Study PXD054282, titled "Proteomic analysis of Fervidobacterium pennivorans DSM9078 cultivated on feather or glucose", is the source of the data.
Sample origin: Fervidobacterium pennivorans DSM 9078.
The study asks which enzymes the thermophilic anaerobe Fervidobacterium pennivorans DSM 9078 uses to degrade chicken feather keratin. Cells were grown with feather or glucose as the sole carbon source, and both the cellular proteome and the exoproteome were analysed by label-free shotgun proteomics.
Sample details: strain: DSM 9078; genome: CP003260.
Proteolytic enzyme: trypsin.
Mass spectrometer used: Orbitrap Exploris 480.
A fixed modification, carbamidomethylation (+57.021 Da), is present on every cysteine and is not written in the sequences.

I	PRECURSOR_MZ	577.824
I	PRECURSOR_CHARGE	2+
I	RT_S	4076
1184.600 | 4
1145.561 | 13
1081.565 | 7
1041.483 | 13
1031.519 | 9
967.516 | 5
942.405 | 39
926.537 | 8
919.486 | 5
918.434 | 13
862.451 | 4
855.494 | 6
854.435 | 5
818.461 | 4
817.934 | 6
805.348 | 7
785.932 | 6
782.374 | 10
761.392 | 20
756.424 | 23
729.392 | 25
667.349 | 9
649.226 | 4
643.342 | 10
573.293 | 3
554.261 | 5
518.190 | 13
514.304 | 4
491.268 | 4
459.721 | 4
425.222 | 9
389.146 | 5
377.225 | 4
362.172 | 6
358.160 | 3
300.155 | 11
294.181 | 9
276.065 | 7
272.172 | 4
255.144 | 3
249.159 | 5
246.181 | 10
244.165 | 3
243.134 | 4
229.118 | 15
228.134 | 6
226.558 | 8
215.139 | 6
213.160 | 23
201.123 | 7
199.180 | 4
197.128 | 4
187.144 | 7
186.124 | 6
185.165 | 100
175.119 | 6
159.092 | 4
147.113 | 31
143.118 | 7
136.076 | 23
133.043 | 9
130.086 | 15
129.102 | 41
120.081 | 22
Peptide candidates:
1) LDAVLEEIPR, probable, 90%
PTMs: none | Theoretical neutral mass: 1153.6343 Da | Backbone bonds with an ion: 7 of 9 | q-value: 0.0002 | Measured neutral mass: 1153.633 Da | Order not fixed by the main ion series: L1-D2, E7-I8
Peak labels: 175.12 -> y1+, 272.17 -> y2+, 514.30 -> y4+, 643.34 -> y5+, 756.42 -> y6+, 855.49 -> y7+, 926.54 -> y8+, 229.12 -> b2+, 300.16 -> b3+, 255.14 -> y2-NH3+, 201.12 -> a2+
Apparently also in the isolation window: IVCDLEMFK [z=2] - 147.11 -> y1+, 213.16 -> b2+, 294.18 -> y2+, 425.22 -> y3+, 554.26 -> y4+, 667.35 -> y5+, 782.37 -> y6+, 942.41 -> y7+